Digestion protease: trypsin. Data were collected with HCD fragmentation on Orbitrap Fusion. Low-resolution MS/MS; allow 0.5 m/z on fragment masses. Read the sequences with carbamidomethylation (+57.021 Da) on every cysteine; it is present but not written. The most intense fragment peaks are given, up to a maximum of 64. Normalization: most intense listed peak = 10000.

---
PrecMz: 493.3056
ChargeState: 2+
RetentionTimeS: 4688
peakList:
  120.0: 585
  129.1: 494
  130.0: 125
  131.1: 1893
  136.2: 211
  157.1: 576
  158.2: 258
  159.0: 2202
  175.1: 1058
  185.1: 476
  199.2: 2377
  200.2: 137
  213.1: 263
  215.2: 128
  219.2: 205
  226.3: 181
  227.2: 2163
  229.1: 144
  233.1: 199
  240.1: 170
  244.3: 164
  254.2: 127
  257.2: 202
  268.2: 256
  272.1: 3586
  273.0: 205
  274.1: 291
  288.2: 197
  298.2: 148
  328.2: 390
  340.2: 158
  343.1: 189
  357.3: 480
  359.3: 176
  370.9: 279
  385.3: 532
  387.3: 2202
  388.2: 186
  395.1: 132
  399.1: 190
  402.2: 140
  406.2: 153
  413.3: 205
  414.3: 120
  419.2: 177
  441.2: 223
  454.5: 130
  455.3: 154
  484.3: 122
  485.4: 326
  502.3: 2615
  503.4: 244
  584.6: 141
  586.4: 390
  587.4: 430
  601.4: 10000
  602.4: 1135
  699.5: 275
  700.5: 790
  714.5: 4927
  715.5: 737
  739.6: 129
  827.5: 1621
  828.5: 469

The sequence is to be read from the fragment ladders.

In neutral form, the 2+ precursor at m/z 493.3056 has a mass of 984.597 Da.

y series, C-terminal end first, starting from the mass of water plus a proton (19.018):
y1 175.1: +156.1 = R
y2 274.1: +99.0 = V
y3 387.3: +113.2 = L/I
y4 502.3: +115.0 = D
y5 601.4: +99.1 = V
y6 714.5: +113.1 = L/I
y7 827.5: +113.0 = L/I
What is left from the last y ion to MH+: 158.1 = possibly A + S, or G + T

b series, reading in from the N-terminus, initial value a proton (1.007):
b2 159.0: +158.0 = possibly A + S, or G + T
b3 272.1: +113.1 = L/I
b4 385.3: +113.2 = L/I

Together the steps give <158.0>LLVDLVR, with each open stretch written as its mass. Mass does not tell L from I, so L stands for either.

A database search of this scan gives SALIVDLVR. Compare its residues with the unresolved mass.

Gap 158.0 -> SA (158.069)
Peptide mass: 984.597 Da (calculated).

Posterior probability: 99%
Peak labels: 131.1 (a2), 157.1 (y1-18), 159.0 (b2), 175.1 (y1), 257.2 (y2-17), 272.1 (b3), 274.1 (y2), 385.3 (b4), 387.3 (y3), 388.2 (y3 isotope), 502.3 (y4), 503.4 (y4 isotope), 601.4 (y5), 602.4 (y5 isotope), 714.5 (y6), 715.5 (y6 isotope), 827.5 (y7), 828.5 (y7 isotope)